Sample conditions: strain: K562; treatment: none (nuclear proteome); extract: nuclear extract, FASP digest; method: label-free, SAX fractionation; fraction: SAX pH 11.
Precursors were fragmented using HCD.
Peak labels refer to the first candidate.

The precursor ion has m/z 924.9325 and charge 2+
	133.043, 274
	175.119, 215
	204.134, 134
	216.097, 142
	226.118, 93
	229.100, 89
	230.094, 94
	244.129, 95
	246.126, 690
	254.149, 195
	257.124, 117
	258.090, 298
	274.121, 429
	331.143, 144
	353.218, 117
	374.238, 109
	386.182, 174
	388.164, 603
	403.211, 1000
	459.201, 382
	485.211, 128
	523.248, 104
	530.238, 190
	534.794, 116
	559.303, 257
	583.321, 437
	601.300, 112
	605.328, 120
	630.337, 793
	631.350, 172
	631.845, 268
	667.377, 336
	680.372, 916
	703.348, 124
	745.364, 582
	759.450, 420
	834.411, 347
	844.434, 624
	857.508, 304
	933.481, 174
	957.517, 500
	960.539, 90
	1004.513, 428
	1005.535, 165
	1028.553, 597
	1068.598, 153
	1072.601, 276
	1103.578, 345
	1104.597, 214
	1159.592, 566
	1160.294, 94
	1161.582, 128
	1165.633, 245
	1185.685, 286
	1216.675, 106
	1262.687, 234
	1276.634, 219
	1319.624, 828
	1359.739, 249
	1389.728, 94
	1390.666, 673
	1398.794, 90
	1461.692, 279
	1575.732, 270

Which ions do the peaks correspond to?
175.119	y1 +R
403.211	y3 +PM
559.303	y5 +GV
630.337	y6 +A
745.364	y7 +D
844.434	y8 +V
957.517	y9 +L
1028.553	y10 +A
1159.592	y11 +M
1319.624	y12 +C(cam)
1390.666	y13 +A
1461.692	y14 +A
1575.732	y15 +N
274.121	b2 +C(cam)L
388.164	b3 +N
459.201	b4 +A
530.238	b5 +A
386.182	y3-NH3
133.043	a1
246.126	a2
229.100	PM internal
254.149	GVP internal
257.124	NAA internal

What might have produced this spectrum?
1. C(cam)LNAAC(cam)MALVDAGVPMR (confidence 0.99)

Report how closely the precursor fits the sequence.
Compared with the calculated m/z (924.9330), the error amounts to -0.5 ppm.

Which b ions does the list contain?
b2, b3, b4 and b5.

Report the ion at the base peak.
The peak at m/z 403.211 is y3: the last 3 residues (PMR), charge 1+.